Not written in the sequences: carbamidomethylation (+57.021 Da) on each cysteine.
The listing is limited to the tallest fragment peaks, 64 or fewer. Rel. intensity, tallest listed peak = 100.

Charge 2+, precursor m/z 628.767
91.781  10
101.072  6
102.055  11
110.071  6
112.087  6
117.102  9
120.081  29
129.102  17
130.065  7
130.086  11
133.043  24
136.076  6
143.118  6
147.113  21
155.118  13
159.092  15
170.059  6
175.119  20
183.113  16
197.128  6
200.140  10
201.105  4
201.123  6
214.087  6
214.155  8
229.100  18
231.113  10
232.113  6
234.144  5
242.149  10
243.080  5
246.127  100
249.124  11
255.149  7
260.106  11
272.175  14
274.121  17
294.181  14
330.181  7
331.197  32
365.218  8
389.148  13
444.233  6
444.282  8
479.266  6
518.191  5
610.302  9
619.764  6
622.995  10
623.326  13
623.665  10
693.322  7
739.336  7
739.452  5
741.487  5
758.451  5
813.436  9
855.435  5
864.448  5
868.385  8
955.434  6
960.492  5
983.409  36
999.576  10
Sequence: CLDEEMNAFK
Probability: 0.99
Mods: only the fixed ones | Elemental formula: C52H81N13O19S2 | Calculated mass: 1255.5213 Da | Matched intensity: 45% | Cleavages seen: 7 of 9 | Protein: Septin-6 (Septin6, Q9R1T4) | Organism: Mus musculus | Residues the ladder does not order: C1-L2, M6-N7
Fragment annotation: immonium E 102.055, immonium F 120.081, y1-H2O 129.102, y1-NH3 130.086, a1 133.043, y1 147.113, a2 246.127, b2 274.121, y2 294.181, y3 365.218, b3 389.148, b4 518.191, y5 610.302, p-H2O++ 619.764, y6 739.336, y7 868.385, y8 983.409

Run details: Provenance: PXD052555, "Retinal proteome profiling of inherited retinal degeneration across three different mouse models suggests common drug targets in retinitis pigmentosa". The biological material was derived from Mus musculus. Experimental condition: material: retina; genotype: Pde6b rd10 homozygous; health: retinitis pigmentosa model; time: postnatal day 38; setting: dark rearing to postnatal day 28, then cyclic light rearing for 9 days; sex: male. Protease for the digest: trypsin. Acquired on Q Exactive with HCD.